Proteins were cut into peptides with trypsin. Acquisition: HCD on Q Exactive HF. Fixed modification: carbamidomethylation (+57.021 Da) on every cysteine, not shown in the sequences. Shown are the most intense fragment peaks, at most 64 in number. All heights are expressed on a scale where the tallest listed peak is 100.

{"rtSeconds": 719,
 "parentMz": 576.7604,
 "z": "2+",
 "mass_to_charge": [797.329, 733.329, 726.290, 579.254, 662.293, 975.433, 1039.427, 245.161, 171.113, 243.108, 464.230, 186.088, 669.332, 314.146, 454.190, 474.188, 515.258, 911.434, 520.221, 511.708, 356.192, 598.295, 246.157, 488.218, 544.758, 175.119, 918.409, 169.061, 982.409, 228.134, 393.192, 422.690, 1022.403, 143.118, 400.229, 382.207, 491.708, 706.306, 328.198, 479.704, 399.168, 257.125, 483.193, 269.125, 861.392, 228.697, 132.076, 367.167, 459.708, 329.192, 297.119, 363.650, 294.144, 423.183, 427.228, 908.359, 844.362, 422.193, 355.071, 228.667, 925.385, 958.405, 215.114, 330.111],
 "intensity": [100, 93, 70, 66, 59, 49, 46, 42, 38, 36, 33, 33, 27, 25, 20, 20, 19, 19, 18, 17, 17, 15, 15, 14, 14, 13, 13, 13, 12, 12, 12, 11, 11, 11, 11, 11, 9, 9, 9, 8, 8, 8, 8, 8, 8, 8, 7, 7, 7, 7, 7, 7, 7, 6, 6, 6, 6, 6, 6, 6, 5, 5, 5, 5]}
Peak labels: y1 +R at 175.119, y2 +A at 246.157, y3 +M[Oxidation] at 393.192, y4 +A at 464.230, y5 +D at 579.254, y6 +M[Oxidation] at 726.290, y6^2 at 363.650, y7 +A at 797.329, y7^2 at 399.168, y8 +Q at 925.385, y9 +G at 982.409, y9^2 at 491.708, y10 +G at 1039.427, y10^2 at 520.221, b2 +IG at 171.113, b3 +G at 228.134, b4 +Q at 356.192, b5 +A at 427.228, y3-CH4SO at 329.192, y4-CH4SO at 400.229, y5-CH4SO at 515.258, y6-CH4SO at 662.293, y7-CH4SO at 733.329, y7-CH4SO^2 at 367.167, y8-CH4SO at 861.392, y8-NH3 at 908.359, y8-H2O^2 at 454.190, y9-CH4SO at 918.409, y9-CH4SO^2 at 459.708, y9-NH3^2 at 483.193, y10-CH4SO at 975.433, y10-NH3 at 1022.403, y10-CH4SO^2 at 488.218, y10-NH3^2 at 511.708, a2 at 143.118, a4 at 328.198, parent-CH4SO^2 at 544.758, internal-GQ at 186.088, internal-GGQ at 243.108, internal-GQA at 257.125, internal-GGQA at 314.146
Matches: {"IGGQAM[Oxidation]DAM[Oxidation]AR": "99%"}
Modifications: oxidation on M6 and oxidation on M9 | Formula: C44H77N15O17S2 | Intensity explained: 79% | Bond coverage: 10 of 10